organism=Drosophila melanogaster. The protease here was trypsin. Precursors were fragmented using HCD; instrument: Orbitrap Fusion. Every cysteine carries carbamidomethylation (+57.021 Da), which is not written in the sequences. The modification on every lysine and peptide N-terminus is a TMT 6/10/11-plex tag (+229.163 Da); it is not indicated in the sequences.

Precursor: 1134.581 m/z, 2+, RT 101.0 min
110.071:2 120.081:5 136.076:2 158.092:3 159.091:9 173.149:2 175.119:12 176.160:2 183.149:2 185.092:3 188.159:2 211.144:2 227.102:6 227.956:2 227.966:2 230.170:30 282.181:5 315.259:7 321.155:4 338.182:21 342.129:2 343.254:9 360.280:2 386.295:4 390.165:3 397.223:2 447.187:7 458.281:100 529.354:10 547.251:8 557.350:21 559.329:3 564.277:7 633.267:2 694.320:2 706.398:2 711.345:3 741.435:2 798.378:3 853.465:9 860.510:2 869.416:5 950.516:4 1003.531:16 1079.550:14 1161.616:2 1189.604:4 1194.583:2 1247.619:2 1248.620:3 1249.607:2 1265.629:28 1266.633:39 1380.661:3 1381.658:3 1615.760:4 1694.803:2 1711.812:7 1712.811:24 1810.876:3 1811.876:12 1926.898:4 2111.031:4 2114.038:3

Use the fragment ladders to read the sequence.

The precursor appears at m/z 1134.581 with charge 2+; its neutral mass is 2267.147 Da.

y series, reading in from the C-terminus, initial value water plus a proton (19.018):
y1 175.119: +156.101 = R
y2 338.182: +163.063 = Y
y4 564.277: +226.095 = perhaps E + P (order unknown)
y5 711.345: +147.068 = F
y6 798.378: +87.033 = S
y7 869.416: +71.038 = A
y9 1079.550: +210.134 = perhaps L/I + P (order unknown)
y10 1265.629: +186.079 = W
y11 1380.661: +115.032 = D
y? 1711.812: +331.151 = an unresolved gap
y? 1810.876: +99.064 = V
MH+ minus the last y ion: 457.28 = perhaps D + L/I, or E + V, after taking off the terminal +229.16 (order unknown)

b-ion ladder, read starting at the N-terminus, from a single proton (1.007):
b1 343.254: +342.247 = L/I with the terminal +229.16
b2 458.281: +115.027 = D
b3 557.350: +99.069 = V
b5 741.435: +184.085 = perhaps P + S (order unknown)
b7 1003.531: +262.096 = perhaps D + F, or M + M (order unknown)
b8 1189.604: +186.073 = W

Between the cleavages of b 741.435 and y 1380.661, by the precursor mass: 147.07 = F

Result: LDV[gap 184.085]FDW[gap 210.134]ASF[gap 226.095]YR, incomplete where a mass is shown. L is written for L/I.

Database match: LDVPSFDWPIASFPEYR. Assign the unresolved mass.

184.085: PS, 184.085 by calculation
210.134: PI, 210.137 by calculation
226.095: PE, 226.095 by calculation
Total: 2267.147 Da calculated, 2267.147 Da from the precursor.

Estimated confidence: near certain
Labelled peaks:
175.119 y1
338.182 y2
564.277 y4
711.345 y5
798.378 y6
869.416 y7
1079.550 y9
1265.629 y10
1380.661 y11
1711.812 y14
1810.876 y15
343.254 b1
458.281 b2
557.350 b3
741.435 b5
1003.531 b7
1189.604 b8
158.092 y1-17
321.155 y2-17
547.251 y4-17
694.320 y5-17
1247.619 y10-18
315.259 a1
529.354 a3
1161.616 a8
183.149 int(PI-28)
185.092 int(PS)
211.144 int(PI)
227.102 int(PE)
282.181 int(PIA)
390.165 int(PEY)
397.223 int(WPI)
447.187 int(PSFD)
633.267 int(PSFDW)
120.081 Imm-F
136.076 Imm-Y
159.091 Imm-W
230.170 cleaved tag
1266.633 y10 iso1
1381.658 y11 iso1